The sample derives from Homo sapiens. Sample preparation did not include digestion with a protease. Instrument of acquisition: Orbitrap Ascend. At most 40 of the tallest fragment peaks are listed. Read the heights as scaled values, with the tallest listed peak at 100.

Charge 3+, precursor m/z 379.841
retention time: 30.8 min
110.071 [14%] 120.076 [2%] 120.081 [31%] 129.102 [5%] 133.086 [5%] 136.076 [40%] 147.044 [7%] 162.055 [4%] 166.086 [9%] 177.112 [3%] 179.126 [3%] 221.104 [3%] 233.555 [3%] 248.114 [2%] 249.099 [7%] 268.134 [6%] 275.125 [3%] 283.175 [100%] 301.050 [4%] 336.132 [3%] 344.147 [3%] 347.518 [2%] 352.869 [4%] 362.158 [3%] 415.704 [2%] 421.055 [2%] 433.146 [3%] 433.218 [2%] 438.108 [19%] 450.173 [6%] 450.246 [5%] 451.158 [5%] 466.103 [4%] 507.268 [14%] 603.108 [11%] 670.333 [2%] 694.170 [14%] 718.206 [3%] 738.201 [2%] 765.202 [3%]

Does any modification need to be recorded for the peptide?
No reportable modification.

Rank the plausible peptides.
QHSDYGQRF (confidence 99%)

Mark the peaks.
166.09 [y1], 450.25 [y3], 507.27 [y4], 670.33 [y5], 433.22 [y3-NH3], 248.11 [b2-H2O], 249.10 [b2-NH3], 336.13 [b3-NH3], 450.17 [b4-H2O], 451.16 [b4-NH3], 110.07 [imm(H)], 120.08 [imm(F)], 136.08 [imm(Y)]

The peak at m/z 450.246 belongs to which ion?
m/z 450.246 corresponds to y3, i.e. the last 3 residues (QRF), charge 1+.

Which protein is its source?
Kin of IRRE-like protein 1 (KIRREL1, Q96J84), residues 741 to 749.